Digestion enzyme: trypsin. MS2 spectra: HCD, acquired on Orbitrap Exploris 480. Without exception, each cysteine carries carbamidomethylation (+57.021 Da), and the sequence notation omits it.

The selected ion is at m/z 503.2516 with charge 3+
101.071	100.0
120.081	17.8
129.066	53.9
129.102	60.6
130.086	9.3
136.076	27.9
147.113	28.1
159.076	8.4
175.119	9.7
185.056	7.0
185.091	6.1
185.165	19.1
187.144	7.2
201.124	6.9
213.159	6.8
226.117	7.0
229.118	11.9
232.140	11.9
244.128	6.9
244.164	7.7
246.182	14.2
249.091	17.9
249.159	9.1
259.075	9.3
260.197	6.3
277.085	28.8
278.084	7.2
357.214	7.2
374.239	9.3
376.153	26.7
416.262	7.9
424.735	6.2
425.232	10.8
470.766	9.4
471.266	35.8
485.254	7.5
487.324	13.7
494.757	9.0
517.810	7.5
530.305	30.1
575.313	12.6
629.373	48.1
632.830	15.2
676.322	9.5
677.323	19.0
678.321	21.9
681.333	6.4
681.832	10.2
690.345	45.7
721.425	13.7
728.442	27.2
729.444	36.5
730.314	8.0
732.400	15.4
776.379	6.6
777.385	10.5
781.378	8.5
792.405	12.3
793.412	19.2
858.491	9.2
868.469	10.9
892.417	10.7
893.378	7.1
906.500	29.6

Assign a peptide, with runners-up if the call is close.
GADDDKGQSFIQVK - very high

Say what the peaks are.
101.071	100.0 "a2"
120.081	17.8 "Imm-F"
129.066	53.9 "b2"
129.102	60.6 "y1-H2O"
130.086	9.3 "y1-NH3"
136.076	27.9 "?"
147.113	28.1 "y1"
159.076	8.4 "?"
175.119	9.7 "?"
185.056	7.0 "?"
185.091	6.1 "?"
185.165	19.1 "?"
187.144	7.2 "?"
201.124	6.9 "?"
213.159	6.8 "?"
226.117	7.0 "?"
229.118	11.9 "?"
232.140	11.9 "?"
244.128	6.9 "?"
244.164	7.7 "y4 2+"
246.182	14.2 "y2"
249.091	17.9 "?"
249.159	9.1 "?"
259.075	9.3 "?"
260.197	6.3 "?"
277.085	28.8 "?"
278.084	7.2 "?"
357.214	7.2 "y3-NH3"
374.239	9.3 "y3"
376.153	26.7 "?"
416.262	7.9 "?"
424.735	6.2 "?"
425.232	10.8 "?"
470.766	9.4 "?"
471.266	35.8 "?"
485.254	7.5 "?"
487.324	13.7 "y4"
494.757	9.0 "?"
517.810	7.5 "y9 2+"
530.305	30.1 "?"
575.313	12.6 "y10 2+"
629.373	48.1 "?"
632.830	15.2 "y11 2+"
676.322	9.5 "?"
677.323	19.0 "?"
678.321	21.9 "?"
681.333	6.4 "?"
681.832	10.2 "y12-NH3 2+"
690.345	45.7 "y12 2+"
721.425	13.7 "y6"
728.442	27.2 "?"
729.444	36.5 "?"
730.314	8.0 "?"
732.400	15.4 "?"
776.379	6.6 "?"
777.385	10.5 "?"
781.378	8.5 "?"
792.405	12.3 "?"
793.412	19.2 "?"
858.491	9.2 "?"
868.469	10.9 "?"
892.417	10.7 "?"
893.378	7.1 "?"
906.500	29.6 "y8"
Probable second peptide in the scan: M[Oxidation]EVVNALGR (2+), giving 175.119: y1 | 232.140: y2 | 277.085: b2 | 376.153: b3 | 416.262: y4 | 530.305: y5 | 629.373: y6 | 728.442: y7